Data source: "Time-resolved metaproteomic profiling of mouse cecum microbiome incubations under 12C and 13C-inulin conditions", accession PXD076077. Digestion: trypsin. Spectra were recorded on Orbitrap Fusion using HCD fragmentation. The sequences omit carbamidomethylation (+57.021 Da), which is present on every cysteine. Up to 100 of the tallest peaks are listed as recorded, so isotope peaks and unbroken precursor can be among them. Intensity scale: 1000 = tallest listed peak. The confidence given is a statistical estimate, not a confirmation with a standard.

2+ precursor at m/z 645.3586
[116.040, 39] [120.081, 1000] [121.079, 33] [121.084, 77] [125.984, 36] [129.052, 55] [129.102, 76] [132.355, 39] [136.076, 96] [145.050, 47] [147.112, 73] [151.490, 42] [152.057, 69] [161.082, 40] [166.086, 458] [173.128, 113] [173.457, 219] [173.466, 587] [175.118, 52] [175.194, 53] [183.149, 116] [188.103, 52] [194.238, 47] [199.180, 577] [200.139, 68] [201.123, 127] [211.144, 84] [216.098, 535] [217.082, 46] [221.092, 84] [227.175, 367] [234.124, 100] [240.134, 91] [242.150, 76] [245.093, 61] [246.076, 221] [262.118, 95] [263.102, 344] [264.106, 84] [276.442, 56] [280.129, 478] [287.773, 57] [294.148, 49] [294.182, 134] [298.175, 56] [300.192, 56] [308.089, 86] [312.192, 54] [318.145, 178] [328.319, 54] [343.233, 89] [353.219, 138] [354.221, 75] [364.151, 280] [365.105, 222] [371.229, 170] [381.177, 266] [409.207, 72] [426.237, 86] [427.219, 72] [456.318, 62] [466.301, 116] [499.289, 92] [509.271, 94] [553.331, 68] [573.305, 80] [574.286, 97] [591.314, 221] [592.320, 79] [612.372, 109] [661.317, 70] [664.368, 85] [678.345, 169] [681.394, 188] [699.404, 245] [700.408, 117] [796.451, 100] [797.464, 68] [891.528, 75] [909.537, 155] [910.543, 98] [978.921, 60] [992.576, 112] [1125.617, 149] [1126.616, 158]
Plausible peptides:
1. LLGSIQSPITNF	99%
Molecular formula: C59H96N14O18; Monoisotopic mass: 1288.7027 Da; Matched intensity: 67%; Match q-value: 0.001; Order not fixed by the main ion series: G3-S4, I5-Q6
Matched peaks: [(166.086, "y1 +F"), (280.129, "y2 +N"), (381.177, "y3 +T"), (591.314, "y5 +PI"), (678.345, "y6 +S"), (227.175, "b2 +LL"), (371.229, "b4 +GS"), (612.372, "b6 +IQ"), (699.404, "b7 +S"), (796.451, "b8 +P"), (909.537, "b9 +I"), (262.118, "y2-H2O"), (263.102, "y2-NH3"), (364.151, "y3-NH3"), (573.305, "y5-H2O"), (574.286, "y5-NH3"), (661.317, "y6-NH3"), (353.219, "b4-H2O"), (466.301, "b5-H2O"), (681.394, "b7-H2O"), (891.528, "b9-H2O"), (992.576, "b10-H2O"), (199.180, "a2"), (343.233, "a4"), (173.128, "internal-SI-CO"), (183.149, "internal-PI-CO"), (188.103, "internal-QS-CO"), (201.123, "internal-SI"), (211.144, "internal-PI"), (216.098, "internal-QS"), (242.150, "internal-IQ"), (294.182, "internal-PIT-H2O"), (298.175, "internal-SPI"), (312.192, "internal-PIT"), (426.237, "internal-IQSP"), (120.081, "imm F"), (121.084, "imm F isotope"), (264.106, "y2-NH3 isotope"), (354.221, "b4-H2O isotope"), (592.320, "y5 isotope"), (700.408, "b7 isotope"), (910.543, "b9 isotope")]